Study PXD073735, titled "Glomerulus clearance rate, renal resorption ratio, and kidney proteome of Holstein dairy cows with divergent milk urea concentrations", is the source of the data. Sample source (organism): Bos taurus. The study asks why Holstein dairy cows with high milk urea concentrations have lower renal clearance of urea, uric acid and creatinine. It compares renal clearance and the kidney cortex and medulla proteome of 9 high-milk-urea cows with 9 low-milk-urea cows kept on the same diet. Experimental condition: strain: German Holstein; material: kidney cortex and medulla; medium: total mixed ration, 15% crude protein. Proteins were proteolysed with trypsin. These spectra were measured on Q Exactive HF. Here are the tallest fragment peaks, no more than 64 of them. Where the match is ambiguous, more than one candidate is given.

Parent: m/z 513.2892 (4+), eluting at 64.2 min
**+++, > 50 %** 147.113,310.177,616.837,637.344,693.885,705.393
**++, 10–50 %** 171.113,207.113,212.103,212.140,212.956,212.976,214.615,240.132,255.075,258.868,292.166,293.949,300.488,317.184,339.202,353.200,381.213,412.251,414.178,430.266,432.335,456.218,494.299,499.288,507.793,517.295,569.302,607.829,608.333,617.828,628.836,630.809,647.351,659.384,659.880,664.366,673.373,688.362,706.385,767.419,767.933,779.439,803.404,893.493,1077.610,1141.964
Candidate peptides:
* KTSISFLSRPDLPNLAYK [0.99]
Mass error: +0.9 ppm | Source protein: Palmitoyl-protein thioesterase ABHD10, mitochondrial (ABHD10, Q5E9H9) | Residues: 52-69 | Cleavage: one end was not made by the enzyme
Assignments: 147.113 y1, 310.177 y2, 381.213 y3, 494.299 y4, 608.333 y5, 705.393 y6, 353.200 y6++, 637.344 y11++, 693.885 y12++, 767.419 y13++, 317.184 b3, 430.266 b4, 517.295 b5, 664.366 b6, 616.837 b11++, 673.373 b12++, 292.166 y2-H2O, 688.362 y6-NH3, 628.836 y11-NH3++, 212.140 b2-H2O, 412.251 b4-H2O, 499.288 b5-H2O, 647.351 b6-NH3, 607.829 b11-H2O++, 212.103 int(PN), 456.218 int(SRPD)